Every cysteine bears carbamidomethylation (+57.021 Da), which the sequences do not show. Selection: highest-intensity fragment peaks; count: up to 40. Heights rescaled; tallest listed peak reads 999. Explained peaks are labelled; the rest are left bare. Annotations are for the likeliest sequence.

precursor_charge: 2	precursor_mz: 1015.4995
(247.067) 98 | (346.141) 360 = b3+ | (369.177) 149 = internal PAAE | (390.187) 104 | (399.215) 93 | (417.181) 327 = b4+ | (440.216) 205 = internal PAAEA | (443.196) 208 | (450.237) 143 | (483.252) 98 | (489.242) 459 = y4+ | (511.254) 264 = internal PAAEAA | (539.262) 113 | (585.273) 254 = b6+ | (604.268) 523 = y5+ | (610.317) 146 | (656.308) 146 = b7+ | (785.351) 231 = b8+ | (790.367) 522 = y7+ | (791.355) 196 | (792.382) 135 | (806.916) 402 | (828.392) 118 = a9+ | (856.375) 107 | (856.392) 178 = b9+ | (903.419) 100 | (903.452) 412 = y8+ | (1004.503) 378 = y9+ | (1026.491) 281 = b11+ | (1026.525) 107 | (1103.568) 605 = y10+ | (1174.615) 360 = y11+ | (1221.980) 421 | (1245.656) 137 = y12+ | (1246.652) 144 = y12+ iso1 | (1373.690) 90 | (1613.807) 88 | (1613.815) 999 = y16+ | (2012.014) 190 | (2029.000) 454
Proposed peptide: VMDAPAAEAAVTLSVN(deam)GQER (confidence 99%)
Precursor mass error: +2.9 ppm | Matched intensity: 68% | Bond coverage: 12 of 19 | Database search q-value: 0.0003 | Protein match: Fumarylpyruvate hydrolase (CCNA_03682, A0A0H3CE09) | Protein's organism: Caulobacter vibrioides | Precursor neutral mass: 2028.984 Da

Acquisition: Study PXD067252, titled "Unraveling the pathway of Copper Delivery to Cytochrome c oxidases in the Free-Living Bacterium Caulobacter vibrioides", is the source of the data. The sample analysed here came from Caulobacter vibrioides NA1000. Protease used: trypsin. Tandem mass spectra were obtained on timsTOF Pro.